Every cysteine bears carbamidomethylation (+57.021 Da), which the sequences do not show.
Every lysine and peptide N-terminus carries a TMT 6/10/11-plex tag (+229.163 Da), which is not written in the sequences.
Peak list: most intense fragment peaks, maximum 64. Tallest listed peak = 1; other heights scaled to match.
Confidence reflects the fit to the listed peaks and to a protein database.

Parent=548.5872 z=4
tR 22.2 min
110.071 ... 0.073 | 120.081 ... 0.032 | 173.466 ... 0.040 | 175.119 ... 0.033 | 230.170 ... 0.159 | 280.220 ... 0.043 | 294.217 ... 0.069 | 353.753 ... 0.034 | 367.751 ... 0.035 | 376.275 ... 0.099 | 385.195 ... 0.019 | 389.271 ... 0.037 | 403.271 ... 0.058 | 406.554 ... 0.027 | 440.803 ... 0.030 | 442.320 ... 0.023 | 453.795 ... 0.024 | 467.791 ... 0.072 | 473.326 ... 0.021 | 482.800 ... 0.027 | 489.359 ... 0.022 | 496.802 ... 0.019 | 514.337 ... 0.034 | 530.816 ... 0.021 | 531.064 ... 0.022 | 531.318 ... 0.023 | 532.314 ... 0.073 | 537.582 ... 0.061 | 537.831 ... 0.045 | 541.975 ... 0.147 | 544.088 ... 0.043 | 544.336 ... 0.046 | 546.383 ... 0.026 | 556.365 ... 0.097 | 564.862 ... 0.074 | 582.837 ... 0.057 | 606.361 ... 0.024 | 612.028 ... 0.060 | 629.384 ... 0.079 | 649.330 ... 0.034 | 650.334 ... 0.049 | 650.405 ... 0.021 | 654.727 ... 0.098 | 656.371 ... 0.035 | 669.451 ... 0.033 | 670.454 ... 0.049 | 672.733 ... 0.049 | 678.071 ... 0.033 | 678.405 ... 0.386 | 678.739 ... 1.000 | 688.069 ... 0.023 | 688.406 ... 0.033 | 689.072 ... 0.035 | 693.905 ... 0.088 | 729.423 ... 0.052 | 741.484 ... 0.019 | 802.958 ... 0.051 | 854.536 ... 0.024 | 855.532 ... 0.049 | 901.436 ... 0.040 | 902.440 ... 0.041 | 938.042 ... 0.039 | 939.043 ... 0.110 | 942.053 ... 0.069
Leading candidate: KFAEETFFKK
Confidence in the match: very high
Also possible: none
Modified residues: only the fixed ones
Elemental formula: C94[13C]16H171N17[15N]4O24
Share of listed intensity explained: 27%
Cleavages seen: 8 of 9
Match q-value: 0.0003
Protein's organism: Chaetomium thermophilum
Neutral mass: 2190.320 Da
Order taken from the database: F8-K9
Marked peaks: imm. F (120.08); tag ion (230.17); b(1)(2+) (294.22); b(2)(2+) (367.75); y(1) (376.28); b(3)(2+) (403.27); y(3)(2+) (440.80); b(4)(2+) (467.79); y(4)(2+) (514.34); b(5)(2+) (532.31); prec-H2O(4+) (544.09); prec-NH3(4+) (544.34); y(5)(2+) (564.86); b(6)(2+) (582.84); y(6)(2+) (629.38); b(7)(2+) (656.37); y(7)(2+) (693.91); y(8)(2+) (729.42); y(9)(2+) (802.96)

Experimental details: The sample was obtained from Thermochaetoides thermophila. Recorded for this sample: strain: CGMCC 3.17990; material: mycelium; medium: CCM medium; time: 3 days growth; temperature: 30, 50 and 55 °C mixed in one TMT set; fraction: 1. The proteins underwent trypsin digestion. Mass spectrometer: Q Exactive Plus. Fragmentation method: HCD.